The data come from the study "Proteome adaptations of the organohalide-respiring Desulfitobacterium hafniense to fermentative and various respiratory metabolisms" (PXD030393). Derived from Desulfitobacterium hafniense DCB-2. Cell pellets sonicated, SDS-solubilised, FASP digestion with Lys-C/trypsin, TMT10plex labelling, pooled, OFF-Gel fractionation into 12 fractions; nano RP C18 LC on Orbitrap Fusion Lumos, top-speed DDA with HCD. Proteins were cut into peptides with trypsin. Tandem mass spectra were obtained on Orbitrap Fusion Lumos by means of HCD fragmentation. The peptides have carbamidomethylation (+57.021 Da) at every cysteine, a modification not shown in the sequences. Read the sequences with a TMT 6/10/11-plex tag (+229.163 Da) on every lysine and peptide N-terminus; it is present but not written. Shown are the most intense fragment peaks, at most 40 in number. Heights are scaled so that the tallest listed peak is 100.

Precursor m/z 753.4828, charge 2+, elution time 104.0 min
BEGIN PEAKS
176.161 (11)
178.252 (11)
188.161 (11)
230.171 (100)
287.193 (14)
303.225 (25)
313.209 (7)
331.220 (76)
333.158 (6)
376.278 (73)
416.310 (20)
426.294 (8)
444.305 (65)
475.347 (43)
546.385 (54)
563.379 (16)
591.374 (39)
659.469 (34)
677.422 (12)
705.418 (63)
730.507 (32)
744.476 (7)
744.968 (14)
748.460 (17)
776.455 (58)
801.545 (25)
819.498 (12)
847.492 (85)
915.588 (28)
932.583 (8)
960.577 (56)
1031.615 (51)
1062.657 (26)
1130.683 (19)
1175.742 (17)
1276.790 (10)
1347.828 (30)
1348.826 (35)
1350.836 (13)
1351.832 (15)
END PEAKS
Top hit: TLFNAALAVK
Chance of being right: 99%
Other contenders: none in contention
Modified residues: only the fixed ones; Monoisotopic mass: 1504.9383 Da; Matched intensity: 88%; Bonds covered: 9 of 9; Source protein: Uncharacterized protein (Dhaf_1524, B8FP51)
Explained peaks: cleaved tag at 230.171 | b6 at 847.492 | b1 at 331.220 | y1 at 376.278 | b2 at 444.305 | b4 at 705.418 | b5 at 776.455 | b7 at 960.577 | y3 at 546.385 | b8 at 1031.615 | y2 at 475.347 | b3 at 591.374 | y4 at 659.469 | y5 at 730.507 | y7 at 915.588 | y8 at 1062.657 | a1 at 303.225 | y6 at 801.545 | a2 at 416.310 | b9 at 1130.683 | a5 at 748.460 | y9 at 1175.742 | a3 at 563.379 | prec-NH3(2+) at 744.968 | a6 at 819.498 | a4 at 677.422 | b2-H2O at 426.294 | a7 at 932.583 | prec-H2O(2+) at 744.476 | int. FNA at 333.158